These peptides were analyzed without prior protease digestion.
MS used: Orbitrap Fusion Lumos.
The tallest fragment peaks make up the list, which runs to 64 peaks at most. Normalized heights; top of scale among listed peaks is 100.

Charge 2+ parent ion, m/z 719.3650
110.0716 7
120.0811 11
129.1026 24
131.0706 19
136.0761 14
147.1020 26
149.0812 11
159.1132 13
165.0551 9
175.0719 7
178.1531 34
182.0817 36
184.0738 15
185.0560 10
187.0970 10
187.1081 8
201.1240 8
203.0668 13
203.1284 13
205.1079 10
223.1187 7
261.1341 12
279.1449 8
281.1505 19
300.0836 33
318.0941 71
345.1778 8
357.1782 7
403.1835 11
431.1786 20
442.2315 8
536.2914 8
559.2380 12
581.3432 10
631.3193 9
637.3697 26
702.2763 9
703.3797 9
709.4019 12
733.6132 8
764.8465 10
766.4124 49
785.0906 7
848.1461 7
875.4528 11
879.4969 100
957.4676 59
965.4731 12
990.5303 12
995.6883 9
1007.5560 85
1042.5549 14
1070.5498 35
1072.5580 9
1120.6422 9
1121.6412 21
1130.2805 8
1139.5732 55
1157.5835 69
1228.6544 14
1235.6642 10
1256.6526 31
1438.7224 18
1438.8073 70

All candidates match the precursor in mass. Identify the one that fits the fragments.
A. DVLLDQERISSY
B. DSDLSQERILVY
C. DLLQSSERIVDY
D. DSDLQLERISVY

Chosen: D (DSDLQLERISVY).

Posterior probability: 0.99
What each peak is: 879.50 [y7] | 1007.56 [y8] | 318.09 [b3] | 1157.58 [b10] | 957.47 [b8] | 1139.57 [b10-H2O] | 766.41 [y6] | 182.08 [y1] | 1070.55 [b9] | 300.08 [b3-H2O] | 1256.65 [b11] | 637.37 [y5] | 431.18 [b4] | 281.15 [y2] | 1042.55 [a9] | 136.08 [Y immonium] | 1228.65 [a11] | 203.07 [b2] | 159.11 [internal SV-CO] | 990.53 [y8-NH3] | 559.24 [b5] | 403.18 [a4] | 185.06 [b2-H2O] | 1235.66 [y10] | 1120.64 [y9] | 187.11 [internal SV] | 201.12 [internal IS] | 175.07 [a2] | 357.18 [internal DLQ]